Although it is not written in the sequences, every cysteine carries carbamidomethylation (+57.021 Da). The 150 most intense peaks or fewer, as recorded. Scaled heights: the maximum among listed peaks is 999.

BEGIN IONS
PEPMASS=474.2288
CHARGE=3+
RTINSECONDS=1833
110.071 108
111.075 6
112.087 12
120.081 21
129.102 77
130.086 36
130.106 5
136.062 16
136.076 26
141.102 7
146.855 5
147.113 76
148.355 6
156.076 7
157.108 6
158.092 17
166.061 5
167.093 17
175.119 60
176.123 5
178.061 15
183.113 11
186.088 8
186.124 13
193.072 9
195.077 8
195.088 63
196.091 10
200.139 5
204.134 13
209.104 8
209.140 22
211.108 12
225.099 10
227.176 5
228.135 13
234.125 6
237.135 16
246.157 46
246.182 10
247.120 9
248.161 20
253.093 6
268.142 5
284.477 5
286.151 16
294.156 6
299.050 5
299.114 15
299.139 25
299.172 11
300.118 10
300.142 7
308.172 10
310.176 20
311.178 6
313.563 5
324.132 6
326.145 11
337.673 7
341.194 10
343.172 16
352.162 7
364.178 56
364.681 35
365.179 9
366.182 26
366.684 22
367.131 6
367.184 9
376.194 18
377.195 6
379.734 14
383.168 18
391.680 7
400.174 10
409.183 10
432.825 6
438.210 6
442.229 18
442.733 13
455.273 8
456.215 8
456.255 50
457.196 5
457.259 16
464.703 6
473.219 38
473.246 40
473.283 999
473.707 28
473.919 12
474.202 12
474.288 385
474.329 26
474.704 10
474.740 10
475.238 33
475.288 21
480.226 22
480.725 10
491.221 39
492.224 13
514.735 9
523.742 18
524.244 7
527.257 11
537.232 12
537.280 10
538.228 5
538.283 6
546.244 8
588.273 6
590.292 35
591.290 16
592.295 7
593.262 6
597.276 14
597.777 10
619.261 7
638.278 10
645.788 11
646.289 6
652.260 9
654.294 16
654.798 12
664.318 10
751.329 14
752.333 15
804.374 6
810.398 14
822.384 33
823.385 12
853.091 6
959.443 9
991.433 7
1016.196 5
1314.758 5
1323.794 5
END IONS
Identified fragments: [(147.113, "y1 +K"), (204.134, "y2 +G"), (341.194, "y3 +H"), (527.257, "y5 +GE"), (664.318, "y6 +H"), (822.384, "y8 +GT"), (959.443, "y9 +H"), (480.226, "y9++"), (523.742, "y10++ +S"), (597.276, "y11++ +F"), (654.294, "y12++ +N"), (228.135, "b2 +LN"), (129.102, "y1-H2O"), (130.086, "y1-NH3"), (186.124, "y2-H2O"), (804.374, "y8-H2O"), (514.735, "y10-H2O++"), (588.273, "y11-H2O++"), (645.788, "y12-NH3++"), (211.108, "b2-NH3"), (200.139, "a2"), (324.132, "HGE internal"), (383.168, "SHGT internal"), (110.071, "Imm-H"), (120.081, "Imm-F"), (111.075, "Imm-H isotope"), (130.106, "y1-H2O isotope"), (480.725, "y9++ isotope"), (524.244, "y10++ isotope"), (597.777, "y11++ isotope"), (646.289, "y12-NH3++ isotope"), (654.798, "y12++ isotope"), (823.385, "y8 isotope")]
Top candidate: LNFSHGTHGEHGK (prob. 0.99)
Mods: none; Precursor mass error: +0.1 ppm; Bonds covered: 10 of 12; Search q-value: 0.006; Observed mass: 1419.665 Da; Residues whose order the peaks leave open: G6-T7, G9-E10

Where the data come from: Protein cleavage by trypsin. Instrument: Orbitrap Exploris 480 (fragmentation by HCD).